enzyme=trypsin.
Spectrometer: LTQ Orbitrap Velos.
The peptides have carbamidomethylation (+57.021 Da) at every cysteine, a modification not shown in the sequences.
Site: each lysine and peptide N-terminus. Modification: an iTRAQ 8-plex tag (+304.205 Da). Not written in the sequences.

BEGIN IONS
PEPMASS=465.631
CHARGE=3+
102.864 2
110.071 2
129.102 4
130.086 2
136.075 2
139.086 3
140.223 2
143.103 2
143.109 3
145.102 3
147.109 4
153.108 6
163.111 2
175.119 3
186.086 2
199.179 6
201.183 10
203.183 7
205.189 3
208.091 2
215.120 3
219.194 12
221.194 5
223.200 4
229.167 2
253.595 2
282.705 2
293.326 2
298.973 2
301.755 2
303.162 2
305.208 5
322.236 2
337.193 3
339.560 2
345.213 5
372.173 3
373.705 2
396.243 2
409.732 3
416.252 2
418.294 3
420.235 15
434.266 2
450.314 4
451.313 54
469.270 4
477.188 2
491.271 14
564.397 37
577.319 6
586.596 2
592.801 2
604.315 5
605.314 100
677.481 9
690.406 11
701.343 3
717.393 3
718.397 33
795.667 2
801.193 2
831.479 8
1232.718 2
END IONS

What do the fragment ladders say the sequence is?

For the precursor at m/z 465.631 in charge state 3+, the neutral mass is 1393.871 Da.

y ions in order from the C-terminus, measured from water plus a proton (19.018):
y1 451.313: +432.295 = K(+304.21)
y2 564.397: +113.084 = L/I
y3 677.481: +113.084 = L/I
Interval from the last y ion to the full peptide (MH+): 717.40 = unidentified residues

Starting from a proton (1.007), the b series reads from the N-terminus:
b1 420.235: +419.228 = D with the terminal +304.21
b2 491.271: +71.036 = A
b3 605.314: +114.043 = N
b4 718.397: +113.083 = L/I
b5 831.479: +113.082 = L/I
What remains between the final b ion and the whole peptide (MH+, less water)? 545.39 = possibly K(+304.21) + L/I

The peptide DANILIK is the match, with a theoretical mass of 1393.875 Da. The ladders do not distinguish L from I.

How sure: very high
Peak annotations: 186.09 = int AN | 282.71 = y2++ | 305.21 = whole tag | 420.24 = b1+ | 451.31 = y1+ | 491.27 = b2+ | 564.40 = y2+ | 577.32 = a3+ | 605.31 = b3+ | 677.48 = y3+ | 690.41 = a4+ | 718.40 = b4+ | 831.48 = b5+